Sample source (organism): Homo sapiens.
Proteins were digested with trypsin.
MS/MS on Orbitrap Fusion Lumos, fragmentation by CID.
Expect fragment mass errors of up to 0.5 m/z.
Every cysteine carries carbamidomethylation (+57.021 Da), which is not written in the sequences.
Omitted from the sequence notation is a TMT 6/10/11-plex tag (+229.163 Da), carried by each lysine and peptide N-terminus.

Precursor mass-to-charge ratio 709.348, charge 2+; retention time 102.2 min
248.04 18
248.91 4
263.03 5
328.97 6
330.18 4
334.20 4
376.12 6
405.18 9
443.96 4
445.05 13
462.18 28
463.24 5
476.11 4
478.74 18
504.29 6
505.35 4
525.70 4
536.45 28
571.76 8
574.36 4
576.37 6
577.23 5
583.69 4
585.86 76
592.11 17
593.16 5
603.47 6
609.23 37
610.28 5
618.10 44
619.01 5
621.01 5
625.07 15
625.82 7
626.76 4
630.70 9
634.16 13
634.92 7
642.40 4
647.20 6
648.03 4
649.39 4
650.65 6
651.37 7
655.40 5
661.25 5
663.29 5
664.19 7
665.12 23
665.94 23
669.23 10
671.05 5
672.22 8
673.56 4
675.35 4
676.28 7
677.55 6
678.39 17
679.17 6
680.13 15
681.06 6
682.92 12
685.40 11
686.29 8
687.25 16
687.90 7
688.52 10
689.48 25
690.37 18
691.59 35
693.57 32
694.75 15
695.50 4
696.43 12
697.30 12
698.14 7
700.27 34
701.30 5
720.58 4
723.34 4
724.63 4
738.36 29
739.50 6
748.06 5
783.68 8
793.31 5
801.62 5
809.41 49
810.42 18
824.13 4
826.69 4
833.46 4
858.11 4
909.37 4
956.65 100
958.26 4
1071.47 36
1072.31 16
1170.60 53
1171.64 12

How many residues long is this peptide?
10 amino acid residues.

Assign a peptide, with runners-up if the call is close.
#1 TYMLAFDVND | 99%

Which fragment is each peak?
248.04 is y(2), 445.05 is y(4)-NH3, 462.18 is y(4), 463.24 is y(4) M+1, 592.11 is y(5)-NH3, 593.16 is y(5)-NH3 M+1, 609.23 is y(5), 610.28 is y(5) M+1, 663.29 is y(6)-NH3, 680.13 is y(6), 681.06 is y(6) M+1, 700.27 is prec-H2O²⁺, 738.36 is b(4), 739.50 is b(4) M+1, 793.31 is y(7), 809.41 is b(5), 810.42 is b(5) M+1, 956.65 is b(6), 1071.47 is b(7), 1072.31 is b(7) M+1, 1170.60 is b(8), 1171.64 is b(8) M+1

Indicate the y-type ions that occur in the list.
y2, y4, y5, y6 and y7.

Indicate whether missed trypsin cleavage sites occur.
Zero missed sites.

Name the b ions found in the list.
b4, b5, b6, b7 and b8.

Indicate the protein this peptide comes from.
Alpha-1-acid glycoprotein 1 (ORM1, P02763), residues 127 to 136.